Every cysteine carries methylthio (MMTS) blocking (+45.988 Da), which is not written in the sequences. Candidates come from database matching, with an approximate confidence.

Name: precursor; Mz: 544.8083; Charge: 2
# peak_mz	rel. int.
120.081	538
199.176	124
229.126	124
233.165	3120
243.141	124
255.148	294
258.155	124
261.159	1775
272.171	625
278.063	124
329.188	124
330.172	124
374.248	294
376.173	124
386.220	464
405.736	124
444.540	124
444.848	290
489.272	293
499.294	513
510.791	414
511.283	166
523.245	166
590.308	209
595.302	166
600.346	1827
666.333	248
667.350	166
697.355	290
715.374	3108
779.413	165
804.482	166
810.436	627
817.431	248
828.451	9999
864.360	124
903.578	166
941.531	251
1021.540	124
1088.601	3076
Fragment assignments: 120.081: imm(F), 233.165: a2+, 243.141: b2-H2O+, 255.148: y2-NH3+, 261.159: b2+, 272.171: y2+, 374.248: b3+, 386.220: y3+, 405.736: y7-H2O++, 489.272: b4+, 499.294: y4+, 590.308: b5+, 600.346: y5+, 697.355: y6-H2O+, 715.374: y6+, 810.436: y7-H2O+, 817.431: b7+, 828.451: y7+, 941.531: y8+, 1088.601: parent+
What it could be:
- FLLDTLNPR 99%
Molecular formula: C50H81N13O14 | Precursor error: -0.5 ppm | Intensity explained: 89% | Backbone bonds with an ion: 7 of 8 | Species: Trypanosoma brucei | Measured neutral mass: 1087.602 Da

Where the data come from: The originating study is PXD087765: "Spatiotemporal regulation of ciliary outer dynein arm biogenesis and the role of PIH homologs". Organism(s): Trypanosoma brucei. The sample: genotype: PIH1D1 RNAi knockdown. Protease used: trypsin. Tandem mass spectra were obtained on TripleTOF 5600.